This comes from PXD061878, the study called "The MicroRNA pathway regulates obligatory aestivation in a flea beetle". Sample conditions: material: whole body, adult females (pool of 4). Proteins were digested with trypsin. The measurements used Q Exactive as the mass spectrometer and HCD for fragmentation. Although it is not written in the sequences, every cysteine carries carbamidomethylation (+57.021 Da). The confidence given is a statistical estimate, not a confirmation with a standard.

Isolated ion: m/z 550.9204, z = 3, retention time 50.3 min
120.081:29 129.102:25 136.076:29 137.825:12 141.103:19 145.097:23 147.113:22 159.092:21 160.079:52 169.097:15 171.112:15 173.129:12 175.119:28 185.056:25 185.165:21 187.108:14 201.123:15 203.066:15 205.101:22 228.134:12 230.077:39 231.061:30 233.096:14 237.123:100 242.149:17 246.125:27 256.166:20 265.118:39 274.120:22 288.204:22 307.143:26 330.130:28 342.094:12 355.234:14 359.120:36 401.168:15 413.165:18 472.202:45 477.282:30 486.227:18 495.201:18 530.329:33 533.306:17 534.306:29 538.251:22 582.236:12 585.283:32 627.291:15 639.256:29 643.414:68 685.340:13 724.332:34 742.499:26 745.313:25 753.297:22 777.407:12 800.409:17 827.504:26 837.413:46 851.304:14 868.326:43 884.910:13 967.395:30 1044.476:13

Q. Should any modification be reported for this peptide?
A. No reportable modification.

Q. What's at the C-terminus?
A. Lysine, i.e. K.

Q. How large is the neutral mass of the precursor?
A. Take the m/z, subtract 1.00728, multiply what remains by 3, and you get 1649.739 Da.

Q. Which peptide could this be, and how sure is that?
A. DDVAALVVDNGSGMCK
Confidence in the match: 0.99
Not ruled out: n/a

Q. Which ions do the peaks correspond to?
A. y1 at 147.113 | y2 at 307.143 | y4 at 495.201 | y5 at 582.236 | y6 at 639.256 | y7 at 753.297 | y8 at 868.326 | y9 at 967.395 | b2 at 231.061 | b3 at 330.130 | b4 at 401.168 | b5 at 472.202 | b6 at 585.283 | y1-H2O at 129.102 | y8-NH3 at 851.304 | a2 at 203.066 | internal VAA at 242.149 | internal AAL at 256.166 | internal VAAL at 355.234

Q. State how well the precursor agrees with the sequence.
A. m/z calculated: 550.9202. Resulting error: +0.3 ppm.

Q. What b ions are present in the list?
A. b2, b3, b4, b5 and b6.